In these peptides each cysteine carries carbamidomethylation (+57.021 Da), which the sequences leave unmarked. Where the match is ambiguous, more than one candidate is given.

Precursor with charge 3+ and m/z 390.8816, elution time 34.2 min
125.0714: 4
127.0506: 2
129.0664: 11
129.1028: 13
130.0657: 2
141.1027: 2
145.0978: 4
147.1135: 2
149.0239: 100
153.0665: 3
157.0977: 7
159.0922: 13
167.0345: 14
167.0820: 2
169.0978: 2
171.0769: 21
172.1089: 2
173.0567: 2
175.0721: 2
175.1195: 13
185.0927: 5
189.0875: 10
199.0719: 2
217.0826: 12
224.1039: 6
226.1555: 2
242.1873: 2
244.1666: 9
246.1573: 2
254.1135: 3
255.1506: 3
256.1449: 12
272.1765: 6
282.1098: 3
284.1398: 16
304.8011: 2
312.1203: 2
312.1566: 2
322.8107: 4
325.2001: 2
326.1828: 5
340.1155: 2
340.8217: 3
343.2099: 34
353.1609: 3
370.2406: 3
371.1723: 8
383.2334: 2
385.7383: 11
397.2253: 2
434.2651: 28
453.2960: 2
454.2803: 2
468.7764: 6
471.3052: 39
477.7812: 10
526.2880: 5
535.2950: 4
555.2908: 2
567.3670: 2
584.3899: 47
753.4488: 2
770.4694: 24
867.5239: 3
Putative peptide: TDSPWIKPAR
Estimated probability: 99%
Modified residues: none; Molecular formula: C53H83N15O15; Monoisotopic mass: 1169.6193 Da; Mass error: +3.1 ppm; Cleavages seen: 9 of 9; From protein: Histone-lysine N-methyltransferase EHMT1 (EHMT1, Q9H9B1); Organism: Homo sapiens; Neutral mass: 1169.623 Da; Order not shown by the fragments: none
Assigned peaks:
175.1195	y1 +R
246.1573	y2 +A
343.2099	y3 +P
172.1089	y3++
471.3052	y4 +K
584.3899	y5 +I
770.4694	y6 +W
385.7383	y6++
867.5239	y7 +P
434.2651	y7++
477.7812	y8++ +S
535.2950	y9++ +D
217.0826	b2 +TD
325.2001	y3-H2O
326.1828	y3-NH3
453.2960	y4-H2O
454.2803	y4-NH3
567.3670	y5-NH3
753.4488	y6-NH3
468.7764	y8-H2O++
526.2880	y9-H2O++
199.0719	b2-H2O
189.0875	a2
141.1027	int(PA-CO)
157.0977	int(SP-CO)
167.0820	int(SP-H2O)
169.0978	int(PA)
185.0927	int(SP)
226.1555	int(KP)
242.1873	int(IK)
256.1449	int(PW-CO)
284.1398	int(PW)
353.1609	int(SPW-H2O)
371.1723	int(SPW)
397.2253	int(PWI)
159.0922	W immonium

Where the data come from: organism=Homo sapiens. The digesting enzyme was trypsin. The data were collected using HCD fragmentation.